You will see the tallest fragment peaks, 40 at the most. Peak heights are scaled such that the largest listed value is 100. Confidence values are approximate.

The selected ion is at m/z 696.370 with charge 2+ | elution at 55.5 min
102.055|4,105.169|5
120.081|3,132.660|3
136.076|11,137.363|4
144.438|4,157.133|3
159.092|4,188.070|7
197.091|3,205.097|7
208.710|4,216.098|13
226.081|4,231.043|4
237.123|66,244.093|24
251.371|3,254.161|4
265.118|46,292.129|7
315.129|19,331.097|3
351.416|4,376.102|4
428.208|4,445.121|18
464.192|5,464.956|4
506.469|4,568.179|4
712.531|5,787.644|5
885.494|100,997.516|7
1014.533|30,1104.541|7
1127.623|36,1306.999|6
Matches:
  TYIEPRILNSW 99%
PTMs: none; Calculated mass: 1390.7245 Da; Intensity explained: 64%; Bonds covered: 5 of 10; Source protein: Leucine-rich repeat transmembrane neuronal protein 1 (LRRTM1, Q86UE6); Location: 293-303; Organism: Homo sapiens; Observed mass: 1390.725 Da; Order not fixed by the main ion series: T1-Y2, P5-N9
What each peak is: y1 = 205.097, y2 = 292.129, y7 = 885.494, y8 = 1014.533, y9 = 1127.623, b2 = 265.118, y8-NH3 = 997.516, a2 = 237.123, int(PR) = 254.161, immonium E = 102.055, immonium Y = 136.076, immonium W = 159.092

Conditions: Organism of origin: Homo sapiens. Survey of the MHC class I immunopeptidome of primary high-grade serous ovarian cancer tumors to find tumor-specific antigens, including those from non-exonic and aberrantly expressed sequences. Each tumor was analysed separately, with some tumors injected twice; there are no treatment or control groups. Experimental condition: material: ovarian tumor tissue; clinical group: high-grade serous ovarian carcinoma; extract: MHC class I immunoprecipitated peptides (W6/32). These are peptides measured without any protease digest. Which instrument? Q Exactive HF.